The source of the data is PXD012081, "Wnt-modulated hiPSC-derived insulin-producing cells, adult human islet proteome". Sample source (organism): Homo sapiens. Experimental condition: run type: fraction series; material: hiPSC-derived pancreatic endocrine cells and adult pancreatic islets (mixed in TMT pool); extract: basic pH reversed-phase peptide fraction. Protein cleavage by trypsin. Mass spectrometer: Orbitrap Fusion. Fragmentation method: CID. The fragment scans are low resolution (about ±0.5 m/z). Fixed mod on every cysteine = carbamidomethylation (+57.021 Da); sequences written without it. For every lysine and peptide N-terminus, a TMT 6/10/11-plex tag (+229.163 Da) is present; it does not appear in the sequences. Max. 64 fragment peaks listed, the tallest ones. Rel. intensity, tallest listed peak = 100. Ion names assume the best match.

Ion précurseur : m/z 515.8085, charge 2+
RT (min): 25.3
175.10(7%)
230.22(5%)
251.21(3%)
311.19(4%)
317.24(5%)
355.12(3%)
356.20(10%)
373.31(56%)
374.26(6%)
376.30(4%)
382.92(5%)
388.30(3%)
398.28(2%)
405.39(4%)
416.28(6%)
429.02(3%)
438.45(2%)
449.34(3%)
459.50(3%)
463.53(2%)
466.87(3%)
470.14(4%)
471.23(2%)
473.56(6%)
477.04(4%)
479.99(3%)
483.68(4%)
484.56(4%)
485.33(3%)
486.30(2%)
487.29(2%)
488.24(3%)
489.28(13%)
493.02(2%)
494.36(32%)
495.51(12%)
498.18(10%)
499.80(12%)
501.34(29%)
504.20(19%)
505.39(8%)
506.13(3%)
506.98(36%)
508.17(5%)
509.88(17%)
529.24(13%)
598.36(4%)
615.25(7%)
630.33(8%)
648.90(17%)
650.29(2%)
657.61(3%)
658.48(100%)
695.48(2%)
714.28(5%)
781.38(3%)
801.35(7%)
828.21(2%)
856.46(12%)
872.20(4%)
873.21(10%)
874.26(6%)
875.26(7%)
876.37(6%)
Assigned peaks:
y1+ 175.10
y3+ 373.31
y5+ 615.25
b1+ 317.24
b2+ 416.28
b3+ 529.24
b4+ 658.48
b6+ 856.46
y3-NH3+ 356.20
y5-NH3+ 598.36
b2-H2O+ 398.28
a2+ 388.30
a3+ 501.34
a4+ 630.33
precursor-H2O++ 506.98
y3+ 13C 374.26
Proposed sequence: SVLEPTR
How sure: near certain
PTMs: only the fixed ones | Chemical formula: C42[13C]4H80N11[15N]O14 | Calculated mass: 1029.6021 Da | Matched intensity: 51% | Source protein: Protein-L-histidine N-pros-methyltransferase (METTL9, Q9H1A3) | Position in protein: 227-233 | Protein's organism: Homo sapiens | Precursor neutral mass: 1029.602 Da